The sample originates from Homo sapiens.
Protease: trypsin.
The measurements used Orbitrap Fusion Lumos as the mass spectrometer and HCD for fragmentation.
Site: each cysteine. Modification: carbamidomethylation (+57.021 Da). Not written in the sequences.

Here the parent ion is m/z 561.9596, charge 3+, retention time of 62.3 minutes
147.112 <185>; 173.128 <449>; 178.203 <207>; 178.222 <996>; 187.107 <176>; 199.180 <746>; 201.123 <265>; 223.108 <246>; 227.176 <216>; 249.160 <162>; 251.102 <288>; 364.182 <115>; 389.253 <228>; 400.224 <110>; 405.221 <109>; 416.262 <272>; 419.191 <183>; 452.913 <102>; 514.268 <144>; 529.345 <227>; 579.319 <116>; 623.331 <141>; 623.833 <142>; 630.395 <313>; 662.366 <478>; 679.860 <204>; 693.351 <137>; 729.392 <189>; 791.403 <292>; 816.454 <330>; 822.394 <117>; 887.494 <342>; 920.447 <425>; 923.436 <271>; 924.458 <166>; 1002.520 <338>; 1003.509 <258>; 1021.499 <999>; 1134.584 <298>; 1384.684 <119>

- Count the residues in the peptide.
  Peptide length = 13 residues.

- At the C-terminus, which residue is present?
  Lysine, K.

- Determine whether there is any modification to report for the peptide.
  Yes. On the peptide: a diglycine remnant of ubiquitin on K12.

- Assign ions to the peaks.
  * 147.112 = y1
* 173.128 = a2
* 201.123 = b2
* 389.253 = y2
* 662.366 = y4
* 791.403 = y5
* 920.447 = y6
* 1021.499 = y7
* 1134.584 = y8
* 1384.684 = y10

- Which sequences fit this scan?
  {"LSVSYITEECLK(+114.04)K": "very likely"}

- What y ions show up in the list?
  y1, y2, y4, y5, y6, y7, y8 and y10.

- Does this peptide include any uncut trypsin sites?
  Missed sites: 0.

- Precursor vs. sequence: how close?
  Using the theoretical m/z of 561.9589, one obtains an error of +1.2 ppm.